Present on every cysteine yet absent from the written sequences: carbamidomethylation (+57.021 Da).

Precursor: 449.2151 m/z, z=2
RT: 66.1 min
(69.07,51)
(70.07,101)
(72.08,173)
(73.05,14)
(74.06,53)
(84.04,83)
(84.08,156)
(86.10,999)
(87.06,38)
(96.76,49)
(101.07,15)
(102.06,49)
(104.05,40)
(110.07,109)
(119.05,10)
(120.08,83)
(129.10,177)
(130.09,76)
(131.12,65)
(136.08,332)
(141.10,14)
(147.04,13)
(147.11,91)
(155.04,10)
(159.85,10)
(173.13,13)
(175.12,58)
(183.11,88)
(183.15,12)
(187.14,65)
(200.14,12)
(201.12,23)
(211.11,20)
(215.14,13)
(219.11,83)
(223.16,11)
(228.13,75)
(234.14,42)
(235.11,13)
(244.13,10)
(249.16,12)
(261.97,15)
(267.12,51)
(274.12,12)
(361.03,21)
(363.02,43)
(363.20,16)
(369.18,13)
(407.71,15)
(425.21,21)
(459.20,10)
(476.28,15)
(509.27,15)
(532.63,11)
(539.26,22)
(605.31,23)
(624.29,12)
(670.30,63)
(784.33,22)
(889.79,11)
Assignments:
mz,ion
86.10,L/I immonium
136.08,Y immonium
228.13,b2
670.30,y5
175.12,y1
104.05,M immonium
87.06,N immonium
539.26,y4
425.21,y3
211.11,b2-NH3
200.14,a2
Ranked matches:
* INMNYSR	0.99
Matched intensity: 45%; Bond coverage: 4 of 6; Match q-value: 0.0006; Neutral mass: 896.416 Da

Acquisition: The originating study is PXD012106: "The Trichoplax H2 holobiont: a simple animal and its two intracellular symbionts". The biological material was derived from Trichoplax sp. H2. Sample conditions: material: whole animals. Proteolysis was carried out with trypsin. Acquired on Q Exactive with HCD.